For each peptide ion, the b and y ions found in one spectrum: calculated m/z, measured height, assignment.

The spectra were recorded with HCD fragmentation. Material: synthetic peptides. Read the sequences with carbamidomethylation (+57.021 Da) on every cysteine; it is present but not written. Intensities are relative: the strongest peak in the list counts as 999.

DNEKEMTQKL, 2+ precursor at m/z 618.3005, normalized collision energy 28
132.102|132 [y1]
230.077|424 [b2]
260.197|999 [y2]
359.120|228 [b3]
388.255|146 [y3]
487.215|87 [b4]
489.303|129 [y4]
503.766|248 [y8²⁺]
552.753|214 [b9²⁺]
560.787|597 [y9²⁺]
616.257|160 [b5]
620.344|156 [y5]
747.298|351 [b6]
749.386|311 [y6]
848.345|248 [b7]
877.481|302 [y7]
976.404|467 [b8]
1006.524|118 [y8]
1104.499|104 [b9]

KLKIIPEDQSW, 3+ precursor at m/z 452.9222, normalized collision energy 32
205.097|999 [y1]
242.186|208 [b2]
292.129|235 [y2]
298.728|70 [b5²⁺]
347.255|48 [b6²⁺]
370.281|185 [b3]
411.776|89 [b7²⁺]
469.289|226 [b8²⁺]
483.365|332 [b4]
533.319|91 [b9²⁺]
596.449|656 [b5]
822.545|103 [b7]
937.572|260 [b8]
1065.630|45 [b9]

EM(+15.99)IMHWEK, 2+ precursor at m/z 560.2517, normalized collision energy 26
147.113|440 [y1]
276.155|190 [y2]
277.085|474 [b2]
365.671|60 [y5²⁺]
390.169|200 [b3]
422.213|112 [y6²⁺]
462.235|572 [y3]
495.730|310 [y7²⁺]
599.294|833 [y4]
658.269|122 [b5]
730.334|811 [y5]
843.418|999 [y6]
973.391|263 [b7]